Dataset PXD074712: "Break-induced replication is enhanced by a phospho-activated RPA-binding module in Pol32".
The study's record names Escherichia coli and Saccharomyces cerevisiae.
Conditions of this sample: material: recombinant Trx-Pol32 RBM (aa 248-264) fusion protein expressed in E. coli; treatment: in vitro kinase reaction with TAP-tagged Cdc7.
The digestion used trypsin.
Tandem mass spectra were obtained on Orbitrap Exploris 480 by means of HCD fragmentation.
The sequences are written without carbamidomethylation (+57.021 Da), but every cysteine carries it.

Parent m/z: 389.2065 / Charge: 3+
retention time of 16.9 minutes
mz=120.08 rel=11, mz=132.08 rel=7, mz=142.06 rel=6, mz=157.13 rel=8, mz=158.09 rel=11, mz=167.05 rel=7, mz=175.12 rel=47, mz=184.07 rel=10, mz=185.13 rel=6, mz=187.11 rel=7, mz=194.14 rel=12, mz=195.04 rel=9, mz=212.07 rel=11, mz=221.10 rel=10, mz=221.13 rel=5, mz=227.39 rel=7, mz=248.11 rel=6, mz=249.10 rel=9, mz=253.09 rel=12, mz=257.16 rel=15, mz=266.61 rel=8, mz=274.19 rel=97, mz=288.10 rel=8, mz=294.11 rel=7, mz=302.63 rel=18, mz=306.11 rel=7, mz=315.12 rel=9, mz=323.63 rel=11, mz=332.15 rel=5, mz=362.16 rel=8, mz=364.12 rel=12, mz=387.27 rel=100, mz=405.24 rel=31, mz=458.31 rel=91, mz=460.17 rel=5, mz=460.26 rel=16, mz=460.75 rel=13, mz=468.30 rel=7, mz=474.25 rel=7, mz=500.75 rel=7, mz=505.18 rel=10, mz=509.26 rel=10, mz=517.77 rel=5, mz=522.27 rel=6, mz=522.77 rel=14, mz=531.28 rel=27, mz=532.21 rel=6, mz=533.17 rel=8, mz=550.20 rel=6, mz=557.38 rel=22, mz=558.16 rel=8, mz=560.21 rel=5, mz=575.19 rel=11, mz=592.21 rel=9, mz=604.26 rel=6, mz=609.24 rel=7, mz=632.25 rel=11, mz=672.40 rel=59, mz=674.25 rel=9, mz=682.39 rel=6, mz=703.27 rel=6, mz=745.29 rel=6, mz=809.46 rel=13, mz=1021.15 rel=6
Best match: NNQHDVAIVR [0.99]
PTMs: none; Elemental formula: C48H80N18O16; Error: -2.0 ppm; Intensity explained: 61%; Protein match: 2-oxoglutarate dehydrogenase E1 component (sucA, P0AFG5); Protein positions: 835-844; Organism: Escherichia coli; Residues the ladder does not order: N1-Q3
Peak identities: 175.12 y(1) +R | 274.19 y(2) +V | 387.27 y(3) +I | 194.14 y(3)^2+ | 458.31 y(4) +A | 557.38 y(5) +V | 672.40 y(6) +D | 809.46 y(7) +H | 405.24 y(7)^2+ | 609.24 b(5) | 158.09 y(1)-NH3 | 257.16 y(2)-NH3 | 460.26 y(8)-H2O^2+ | 460.75 y(8)-NH3^2+ | 517.77 y(9)-NH3^2+ | 212.07 b(2)-NH3 | 592.21 b(5)-NH3 | 157.13 internal AI-CO | 185.13 internal AI | 253.09 internal HD